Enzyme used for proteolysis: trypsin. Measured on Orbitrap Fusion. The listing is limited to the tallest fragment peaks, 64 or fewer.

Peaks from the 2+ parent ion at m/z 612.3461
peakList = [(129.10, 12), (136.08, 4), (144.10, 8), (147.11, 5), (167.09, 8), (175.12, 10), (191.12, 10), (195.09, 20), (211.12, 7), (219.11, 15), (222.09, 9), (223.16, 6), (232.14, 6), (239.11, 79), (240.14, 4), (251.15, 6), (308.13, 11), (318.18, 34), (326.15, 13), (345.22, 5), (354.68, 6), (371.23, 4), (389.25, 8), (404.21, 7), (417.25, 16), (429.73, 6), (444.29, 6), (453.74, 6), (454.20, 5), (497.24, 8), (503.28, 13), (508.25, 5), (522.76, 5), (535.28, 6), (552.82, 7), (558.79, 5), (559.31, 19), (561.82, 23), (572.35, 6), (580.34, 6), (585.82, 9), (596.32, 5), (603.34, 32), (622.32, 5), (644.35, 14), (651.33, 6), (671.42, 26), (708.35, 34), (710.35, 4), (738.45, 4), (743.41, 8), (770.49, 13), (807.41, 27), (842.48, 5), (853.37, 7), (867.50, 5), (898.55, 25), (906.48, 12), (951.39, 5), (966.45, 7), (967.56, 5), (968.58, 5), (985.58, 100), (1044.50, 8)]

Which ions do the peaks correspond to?
175.12 y1+ +R | 232.14 y2+ +G | 345.22 y3+ +I | 444.29 y4+ +V | 572.35 y5+ +Q | 671.42 y6+ +V | 770.49 y7+ +V | 898.55 y8+ +Q | 985.58 y9+ +S | 561.82 y10++ +H | 239.11 b2+ +TH | 326.15 b3+ +S | 552.82 y10-H2O++ | 308.13 b3-H2O+ | 211.12 a2+ | 603.34 p-H2O++

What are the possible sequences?
THSQVVQVIGR
Match confidence: 0.99
Not ruled out: n/a
Probable co-eluting peptide: AFVVVGGGSM[+15.9949]KR/2 at m/z 612.33, with 219.11 b2+ | 318.18 b3+ | 417.25 b4+ | 651.33 y6+ | 708.35 y7+ | 807.41 y8+ | 906.48 y9+